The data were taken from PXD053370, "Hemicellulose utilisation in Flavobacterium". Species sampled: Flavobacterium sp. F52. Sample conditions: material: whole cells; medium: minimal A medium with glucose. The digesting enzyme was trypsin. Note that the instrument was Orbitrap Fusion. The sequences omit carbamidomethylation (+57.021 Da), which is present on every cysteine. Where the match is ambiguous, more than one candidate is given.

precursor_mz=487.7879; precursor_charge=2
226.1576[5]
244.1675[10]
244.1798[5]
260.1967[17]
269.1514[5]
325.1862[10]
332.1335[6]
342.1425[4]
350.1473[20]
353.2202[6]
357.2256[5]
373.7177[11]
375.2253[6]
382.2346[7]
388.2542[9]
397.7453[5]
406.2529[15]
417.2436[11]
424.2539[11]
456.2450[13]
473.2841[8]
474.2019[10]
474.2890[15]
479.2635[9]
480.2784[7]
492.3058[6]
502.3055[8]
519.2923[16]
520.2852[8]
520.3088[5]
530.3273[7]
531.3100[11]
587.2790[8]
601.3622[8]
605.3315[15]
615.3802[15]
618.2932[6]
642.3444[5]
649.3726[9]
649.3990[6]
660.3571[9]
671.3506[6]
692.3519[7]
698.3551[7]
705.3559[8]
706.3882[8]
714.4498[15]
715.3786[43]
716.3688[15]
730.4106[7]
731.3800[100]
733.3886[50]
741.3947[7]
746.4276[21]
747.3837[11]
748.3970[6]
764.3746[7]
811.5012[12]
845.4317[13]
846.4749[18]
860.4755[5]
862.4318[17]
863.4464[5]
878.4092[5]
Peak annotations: [(260.1967, "y2"), (375.2253, "y3"), (474.2890, "y4"), (605.3315, "y5"), (733.3886, "y6"), (846.4749, "y7"), (715.3786, "b6"), (716.3688, "y6-NH3"), (353.2202, "b3-NH3"), (698.3551, "b6-NH3"), (474.2019, "int(QMVD)")]
Candidate sequences:
  KIQMVDLK | 99%
Modified residues: none
Monoisotopic mass: 973.5630 Da
Matched intensity: 26%
Cleavages seen: 6 of 7